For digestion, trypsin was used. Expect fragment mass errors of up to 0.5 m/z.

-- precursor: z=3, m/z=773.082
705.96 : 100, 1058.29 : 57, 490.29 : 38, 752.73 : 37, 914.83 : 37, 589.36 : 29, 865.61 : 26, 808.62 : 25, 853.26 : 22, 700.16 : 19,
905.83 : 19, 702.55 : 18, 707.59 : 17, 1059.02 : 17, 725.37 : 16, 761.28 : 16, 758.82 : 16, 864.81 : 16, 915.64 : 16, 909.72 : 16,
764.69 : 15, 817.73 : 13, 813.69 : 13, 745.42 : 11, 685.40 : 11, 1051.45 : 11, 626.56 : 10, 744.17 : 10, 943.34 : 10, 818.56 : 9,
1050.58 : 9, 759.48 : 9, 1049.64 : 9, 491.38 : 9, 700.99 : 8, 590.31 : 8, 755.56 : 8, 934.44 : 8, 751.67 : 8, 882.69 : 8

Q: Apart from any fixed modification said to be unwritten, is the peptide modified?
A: No modifications to list.

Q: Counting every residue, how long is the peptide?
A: Its length is 22 residues.

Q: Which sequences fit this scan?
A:
  TTPSIIAFPKDSEEVLVGQSAK (prob. 0.99)

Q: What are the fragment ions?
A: 490.29 -> y5, 491.38 -> y5 isotope, 589.36 -> y6, 590.31 -> y6 isotope, 685.40 -> y7-NH3 or b13-H2O^2, 702.55 -> y7, 705.96 -> y20^3, 744.17 -> y14^2, 758.82 -> b14^2, 808.62 -> b15^2 or y15-H2O^2, 817.73 -> y15^2, 853.26 -> y16^2, 909.72 -> y17^2, 914.83 -> b17^2, 943.34 -> b18^2, 1050.58 -> b20^2, 1058.29 -> y20^2

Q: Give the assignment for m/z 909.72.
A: You are looking at y17^2 at m/z 909.72, which corresponds to the last 17 residues (IAFPKDSEEVLVGQSAK), charge 2+.